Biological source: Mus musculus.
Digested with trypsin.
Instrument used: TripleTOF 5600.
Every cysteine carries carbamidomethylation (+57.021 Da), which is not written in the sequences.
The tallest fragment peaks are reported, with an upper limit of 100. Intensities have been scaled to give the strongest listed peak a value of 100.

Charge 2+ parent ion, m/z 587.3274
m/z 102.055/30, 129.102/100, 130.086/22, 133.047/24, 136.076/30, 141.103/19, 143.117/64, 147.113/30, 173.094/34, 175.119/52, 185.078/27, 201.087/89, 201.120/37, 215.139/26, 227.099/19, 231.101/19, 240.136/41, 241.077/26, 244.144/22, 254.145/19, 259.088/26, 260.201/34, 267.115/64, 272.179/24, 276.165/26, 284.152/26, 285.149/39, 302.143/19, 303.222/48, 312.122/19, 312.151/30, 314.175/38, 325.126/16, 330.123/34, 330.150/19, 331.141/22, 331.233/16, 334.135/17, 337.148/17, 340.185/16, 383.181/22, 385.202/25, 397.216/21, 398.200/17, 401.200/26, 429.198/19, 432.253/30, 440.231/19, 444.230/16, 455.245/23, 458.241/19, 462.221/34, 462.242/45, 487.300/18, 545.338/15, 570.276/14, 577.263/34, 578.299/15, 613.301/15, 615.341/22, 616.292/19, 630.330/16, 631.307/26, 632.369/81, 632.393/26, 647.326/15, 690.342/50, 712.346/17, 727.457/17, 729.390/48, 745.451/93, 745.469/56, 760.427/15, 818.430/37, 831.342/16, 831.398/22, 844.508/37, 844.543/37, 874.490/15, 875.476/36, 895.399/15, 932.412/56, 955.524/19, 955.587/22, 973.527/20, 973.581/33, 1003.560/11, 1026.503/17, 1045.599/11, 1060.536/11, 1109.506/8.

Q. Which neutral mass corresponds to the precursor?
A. 1172.640 Da, which is the difference m/z − 1.00728 multiplied by 2.

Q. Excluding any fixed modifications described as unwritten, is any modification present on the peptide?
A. No reportable modification.

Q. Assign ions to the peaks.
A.
745.45: y6
201.09: b2
632.37: y5
175.12: y1
173.09: a2
330.12: b3
973.58: y8
102.06: imm. E
432.25: y3
401.20: a4
615.34: y5-17
312.12: b3-18
429.20: b4
727.46: y6-18
545.34: y4

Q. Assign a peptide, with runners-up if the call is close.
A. AEEVLSLEKR (confidence 99%)